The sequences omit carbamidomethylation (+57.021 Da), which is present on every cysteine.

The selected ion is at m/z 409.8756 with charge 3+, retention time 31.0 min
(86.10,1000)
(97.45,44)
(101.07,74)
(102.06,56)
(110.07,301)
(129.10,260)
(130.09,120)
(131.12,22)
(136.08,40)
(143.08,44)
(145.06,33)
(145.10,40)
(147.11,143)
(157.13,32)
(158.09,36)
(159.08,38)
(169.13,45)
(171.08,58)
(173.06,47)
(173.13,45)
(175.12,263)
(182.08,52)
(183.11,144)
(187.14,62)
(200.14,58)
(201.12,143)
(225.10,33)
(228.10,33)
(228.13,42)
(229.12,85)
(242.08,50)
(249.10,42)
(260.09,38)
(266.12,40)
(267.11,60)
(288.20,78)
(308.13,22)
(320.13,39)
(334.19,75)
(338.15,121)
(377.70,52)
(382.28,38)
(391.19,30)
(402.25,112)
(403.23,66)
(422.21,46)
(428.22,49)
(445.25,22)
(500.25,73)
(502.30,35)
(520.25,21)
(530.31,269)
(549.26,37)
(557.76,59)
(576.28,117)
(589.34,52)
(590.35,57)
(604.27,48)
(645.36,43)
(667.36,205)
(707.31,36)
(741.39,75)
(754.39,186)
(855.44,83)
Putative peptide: LDGSTSHQNLR
Certainty: firm, 99%
Modified residues: none
Elemental formula: C49H82N18O19
Cleavages seen: 9 of 10
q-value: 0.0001
Species: Mus musculus
Order not shown by the fragments: G3-S4
Fragment ions: 175.12: y1; 288.20: y2; 402.25: y3; 530.31: y4; 667.36: y5; 334.19: y5^2; 754.39: y6; 377.70: y6^2; 855.44: y7; 428.22: y7^2; 500.25: y9^2; 557.76: y10^2; 229.12: b2; 158.09: y1-17; 549.26: y10-17^2; 201.12: a2; 145.06: int GS; 173.06: int DG; 200.14: int NL-28; 225.10: int SH; 228.13: int NL; 242.08: int DGS-18; 260.09: int DGS; 266.12: int HQ; 86.10: imm. L/I; 101.07: imm. Q; 110.07: imm. H

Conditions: Derived from Mus musculus. Recorded for this sample: material: whole brain lysate immunoprecipitate; treatment: control IgG IP; extract: gel plug in-gel tryptic digest. Cleaved with trypsin. Which instrument and fragmentation? Q Exactive Plus and HCD.